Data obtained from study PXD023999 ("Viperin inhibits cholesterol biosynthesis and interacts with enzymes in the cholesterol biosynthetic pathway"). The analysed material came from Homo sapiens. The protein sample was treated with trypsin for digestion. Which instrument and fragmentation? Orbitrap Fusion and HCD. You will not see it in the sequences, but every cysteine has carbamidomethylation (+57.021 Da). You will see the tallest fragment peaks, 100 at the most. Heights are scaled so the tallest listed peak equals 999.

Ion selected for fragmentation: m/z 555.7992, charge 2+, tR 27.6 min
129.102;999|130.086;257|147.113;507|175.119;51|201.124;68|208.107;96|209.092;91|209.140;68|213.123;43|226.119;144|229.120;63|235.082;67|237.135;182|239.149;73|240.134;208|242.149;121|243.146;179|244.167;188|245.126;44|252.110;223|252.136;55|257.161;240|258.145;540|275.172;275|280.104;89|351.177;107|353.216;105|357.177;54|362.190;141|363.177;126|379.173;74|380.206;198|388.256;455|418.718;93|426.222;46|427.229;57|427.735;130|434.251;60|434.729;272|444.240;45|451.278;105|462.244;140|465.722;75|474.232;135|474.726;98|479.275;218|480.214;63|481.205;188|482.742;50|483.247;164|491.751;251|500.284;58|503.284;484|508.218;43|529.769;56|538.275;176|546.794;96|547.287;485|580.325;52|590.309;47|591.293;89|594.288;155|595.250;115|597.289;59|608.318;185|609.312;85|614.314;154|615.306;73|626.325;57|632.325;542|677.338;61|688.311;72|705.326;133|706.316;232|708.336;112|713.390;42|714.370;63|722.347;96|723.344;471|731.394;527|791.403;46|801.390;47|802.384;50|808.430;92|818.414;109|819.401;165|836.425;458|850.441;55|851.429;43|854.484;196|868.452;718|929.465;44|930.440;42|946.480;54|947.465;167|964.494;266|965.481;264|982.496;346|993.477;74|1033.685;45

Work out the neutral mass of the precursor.
Result 1109.584 Da; calc: (m/z − 1.00728) × 2.

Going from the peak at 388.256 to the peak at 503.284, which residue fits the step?
Observed 115.028, residue mass 115.027, matched to asparagine (N) with deamidation.

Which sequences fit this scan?
1) KNHVEN(+0.98)LQK (prob. 0.99)

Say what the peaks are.
y1-H2O+ (129.102) | y1-NH3+ (130.086) | y1+ (147.113) | int. VE-CO (201.124) | int. HV-CO (209.140) | b2-NH3+ (226.119) | int. VE (229.120) | int. HV (237.135) | int. LQ (242.149) | b2+ (243.146) | int. NH (252.110) | y2-H2O+ (257.161) | y2-NH3+ (258.145) | y2+ (275.172) | int. NHV (351.177) | int. N(+0.98)LQ (357.177) | b3-H2O+ (362.190) | b3-NH3+ (363.177) | b3+ (380.206) | y3+ (388.256) | b7++ (418.718) | y7-NH3++ (426.222) | y7++ (434.729) | a4+ (451.278) | b4-NH3+ (462.244) | b8-NH3++ (474.232) | b4+ (479.275) | int. HVEN(+0.98) (481.205) | b8++ (482.742) | y8++ (491.751) | y4+ (503.284) | precursor-H2O++ (546.794) | precursor-NH3++ (547.287) | b5-H2O+ (590.309) | b5-NH3+ (591.293) | b5+ (608.318) | y5-H2O+ (614.314) | y5-NH3+ (615.306) | y5+ (632.325) | b6-H2O+ (705.326) | b6-NH3+ (706.316) | y6-H2O+ (713.390) | y6-NH3+ (714.370) | b6+ (723.344) | y6+ (731.394) | a7+ (808.430) | b7-H2O+ (818.414) | b7-NH3+ (819.401) | b7+ (836.425) | y7-H2O+ (850.441) | y7-NH3+ (851.429) | y7+ (868.452) | b8-H2O+ (946.480) | b8-NH3+ (947.465) | b8+ (964.494) | y8-NH3+ (965.481) | y8+ (982.496)

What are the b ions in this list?
b2, b3, b4, b5, b6, b7 and b8.